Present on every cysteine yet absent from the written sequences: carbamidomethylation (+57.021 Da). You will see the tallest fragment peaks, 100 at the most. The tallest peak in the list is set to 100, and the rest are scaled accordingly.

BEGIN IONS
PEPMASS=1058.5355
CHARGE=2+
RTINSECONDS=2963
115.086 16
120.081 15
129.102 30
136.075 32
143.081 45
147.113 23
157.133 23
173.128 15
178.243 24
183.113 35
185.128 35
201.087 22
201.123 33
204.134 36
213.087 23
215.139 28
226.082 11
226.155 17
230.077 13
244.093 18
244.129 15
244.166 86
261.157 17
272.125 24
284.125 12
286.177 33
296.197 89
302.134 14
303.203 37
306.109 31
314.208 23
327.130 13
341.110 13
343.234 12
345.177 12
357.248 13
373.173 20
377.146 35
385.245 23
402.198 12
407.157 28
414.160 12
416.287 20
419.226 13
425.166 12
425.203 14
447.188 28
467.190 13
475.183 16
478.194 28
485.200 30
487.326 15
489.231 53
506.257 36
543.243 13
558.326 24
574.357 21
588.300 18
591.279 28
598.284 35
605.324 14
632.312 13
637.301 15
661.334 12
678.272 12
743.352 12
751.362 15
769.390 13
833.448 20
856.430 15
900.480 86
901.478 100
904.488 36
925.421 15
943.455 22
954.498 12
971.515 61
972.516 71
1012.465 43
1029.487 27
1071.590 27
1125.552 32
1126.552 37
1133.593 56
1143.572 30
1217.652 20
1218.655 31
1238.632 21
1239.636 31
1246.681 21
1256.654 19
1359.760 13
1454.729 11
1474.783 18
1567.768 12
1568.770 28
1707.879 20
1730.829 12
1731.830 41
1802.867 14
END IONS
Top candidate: VTLAYDDVLLASSYVSGTNK (strong, 90%)
Mods: none; Molecular formula: C94H150N22O33; Calculated mass: 2115.0736 Da; Mass error: -8.1 ppm; Matched intensity: 30%; Backbone bonds with an ion: 11 of 19; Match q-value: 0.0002; Observed mass: 2115.056 Da; Order not shown by the fragments: V1-T2, D6-V8, L10-Y14, G17-T18
Marked peaks:
y1-H2O 129.102
immonium Y 136.075
y1 147.113
a2 173.128
b2-H2O 183.113
b2 201.123
y2-NH3 244.129
y2 261.157
int TLA 286.177
b3-H2O 296.197
b3 314.208
y3-NH3 345.177
a4 357.248
b4 385.245
y4-NH3 402.198
y4 419.226
y5-NH3 489.231
y5 506.257
y6-NH3 588.300
y6 605.324
y7-NH3 751.362
y9-NH3 925.421
b9-H2O 972.516
y11 1126.552
y12 1239.636
y15 1568.770
y16 1731.830
y17 1802.867

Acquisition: Sample source (organism): Prevotella intermedia ATCC 25611 = DSM 20706. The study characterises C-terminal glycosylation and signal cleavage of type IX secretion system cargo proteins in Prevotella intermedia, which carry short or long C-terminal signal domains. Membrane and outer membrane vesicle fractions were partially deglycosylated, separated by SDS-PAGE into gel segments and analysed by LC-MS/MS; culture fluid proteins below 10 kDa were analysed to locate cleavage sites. Conditions of this sample: strain: ATCC 25611; medium: brain-heart infusion and tryptic soy broth with hemin, vitamin K and cysteine; time: 24 h growth. Protease: trypsin. Run on Orbitrap Fusion Lumos.